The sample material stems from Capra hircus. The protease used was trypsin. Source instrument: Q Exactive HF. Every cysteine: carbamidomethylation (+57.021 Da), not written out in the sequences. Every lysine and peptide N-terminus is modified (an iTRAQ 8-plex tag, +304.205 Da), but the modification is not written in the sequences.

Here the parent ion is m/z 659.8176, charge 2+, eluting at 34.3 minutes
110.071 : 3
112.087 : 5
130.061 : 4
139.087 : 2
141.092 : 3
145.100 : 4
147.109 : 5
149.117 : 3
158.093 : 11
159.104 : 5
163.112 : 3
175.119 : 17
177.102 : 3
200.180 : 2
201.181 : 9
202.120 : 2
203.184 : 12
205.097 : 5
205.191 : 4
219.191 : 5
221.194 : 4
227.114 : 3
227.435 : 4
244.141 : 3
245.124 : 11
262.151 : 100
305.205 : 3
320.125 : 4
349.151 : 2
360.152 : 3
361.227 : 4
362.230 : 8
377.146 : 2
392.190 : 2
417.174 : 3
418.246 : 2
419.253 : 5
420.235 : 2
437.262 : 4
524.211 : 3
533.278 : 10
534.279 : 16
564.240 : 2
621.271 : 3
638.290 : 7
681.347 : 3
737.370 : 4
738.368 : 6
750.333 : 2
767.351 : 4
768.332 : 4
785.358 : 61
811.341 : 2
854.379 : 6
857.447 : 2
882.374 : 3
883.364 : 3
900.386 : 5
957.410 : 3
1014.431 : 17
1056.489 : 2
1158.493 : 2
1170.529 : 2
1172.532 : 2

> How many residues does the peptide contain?
Residues: 10.

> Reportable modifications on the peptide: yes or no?
Affirmative: deamidation on N3.

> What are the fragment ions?
175.119: y1; 262.151: y2; 638.290: y6; 785.358: y7; 900.386: y8; 957.410: y9; 362.230: b1; 419.253: b2; 534.279: b3; 681.347: b4; 738.368: b5; 158.093: y1-NH3; 244.141: y2-H2O; 245.124: y2-NH3; 360.152: y3-NH3; 417.174: y4-NH3; 564.240: y5-NH3; 621.271: y6-NH3; 767.351: y7-H2O; 768.332: y7-NH3; 882.374: y8-H2O; 883.364: y8-NH3; 177.102: internal FG-CO; 205.097: internal FG; 320.125: internal GN[Deamidated]F; 377.146: internal GN[Deamidated]FG; 112.087: imm. R-NH3

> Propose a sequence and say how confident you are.
GGN[Deamidated]FGFGDSR (confident)

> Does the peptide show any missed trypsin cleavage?
No, none.

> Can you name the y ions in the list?
y1, y2, y6, y7, y8 and y9.

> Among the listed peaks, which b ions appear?
b1, b2, b3, b4 and b5.

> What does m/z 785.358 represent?
Identity of m/z 785.358: y7 - the last 7 residues (FGFGDSR), charge 1+.